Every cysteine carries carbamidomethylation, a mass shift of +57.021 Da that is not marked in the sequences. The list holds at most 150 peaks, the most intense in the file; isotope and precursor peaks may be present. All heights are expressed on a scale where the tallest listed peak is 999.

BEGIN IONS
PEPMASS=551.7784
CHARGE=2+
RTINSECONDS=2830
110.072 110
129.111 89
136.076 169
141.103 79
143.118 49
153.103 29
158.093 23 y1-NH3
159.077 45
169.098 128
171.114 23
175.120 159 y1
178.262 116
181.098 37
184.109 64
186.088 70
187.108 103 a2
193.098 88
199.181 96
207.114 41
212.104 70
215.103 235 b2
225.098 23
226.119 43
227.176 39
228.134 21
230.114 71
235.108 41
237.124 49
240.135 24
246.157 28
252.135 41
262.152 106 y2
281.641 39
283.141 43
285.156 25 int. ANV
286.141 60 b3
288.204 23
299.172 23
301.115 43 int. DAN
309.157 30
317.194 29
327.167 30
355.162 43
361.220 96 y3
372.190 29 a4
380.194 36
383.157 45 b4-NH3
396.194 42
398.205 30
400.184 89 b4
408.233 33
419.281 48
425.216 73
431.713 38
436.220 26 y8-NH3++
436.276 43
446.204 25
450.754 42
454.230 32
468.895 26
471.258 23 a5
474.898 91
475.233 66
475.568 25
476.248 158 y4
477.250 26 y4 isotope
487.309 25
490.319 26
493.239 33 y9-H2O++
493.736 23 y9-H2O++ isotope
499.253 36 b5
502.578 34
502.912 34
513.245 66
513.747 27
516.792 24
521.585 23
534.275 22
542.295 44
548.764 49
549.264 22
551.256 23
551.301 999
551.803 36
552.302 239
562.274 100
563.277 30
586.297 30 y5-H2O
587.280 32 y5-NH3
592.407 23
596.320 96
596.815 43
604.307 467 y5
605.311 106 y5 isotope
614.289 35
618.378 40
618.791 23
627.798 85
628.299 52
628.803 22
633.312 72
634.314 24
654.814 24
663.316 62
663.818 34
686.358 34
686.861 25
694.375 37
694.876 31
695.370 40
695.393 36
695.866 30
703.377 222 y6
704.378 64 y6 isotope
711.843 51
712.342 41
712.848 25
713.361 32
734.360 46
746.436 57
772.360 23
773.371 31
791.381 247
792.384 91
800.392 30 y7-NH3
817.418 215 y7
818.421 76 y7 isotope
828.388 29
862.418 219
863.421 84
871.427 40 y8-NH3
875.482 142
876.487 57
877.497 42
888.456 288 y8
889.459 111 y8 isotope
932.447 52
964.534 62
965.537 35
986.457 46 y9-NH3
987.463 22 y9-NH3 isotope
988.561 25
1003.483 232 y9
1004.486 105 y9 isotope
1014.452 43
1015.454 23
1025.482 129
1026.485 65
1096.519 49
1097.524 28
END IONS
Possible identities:
* VDANVQDVSR (very strong)
Elemental formula: C44H75N15O18
Theoretical neutral mass: 1101.5415 Da
Mass error: +0.7 ppm
Protein match: UDP-glucose 6-dehydrogenase (rkpK, Q2K584)
Position in protein: 227-236
Taxon: Rhizobium etli
Observed mass: 1101.542 Da
Likely also present: AGTPAGTAYAGTAHYSR, 3+, precursor 551.27. Ions: 230.11 -> b3, 327.17 -> b4, 398.21 -> b5, 425.22 -> y3, 562.27 -> y4, 633.31 -> y5, 734.36 -> y6, 791.38 -> y7, 862.42 -> y8, 1025.48 -> y9, 1096.52 -> y10

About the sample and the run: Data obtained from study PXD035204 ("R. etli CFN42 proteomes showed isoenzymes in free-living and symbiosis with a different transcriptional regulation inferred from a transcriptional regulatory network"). Sample origin: Rhizobium etli CFN 42. Conditions of this sample: strain: CFN42; material: free-living cells; setting: free-living culture; time: 6 h growth; medium: minimal medium with ammonium chloride and succinate. Proteins were subjected to digestion with trypsin. Instrument: LTQ, HCD.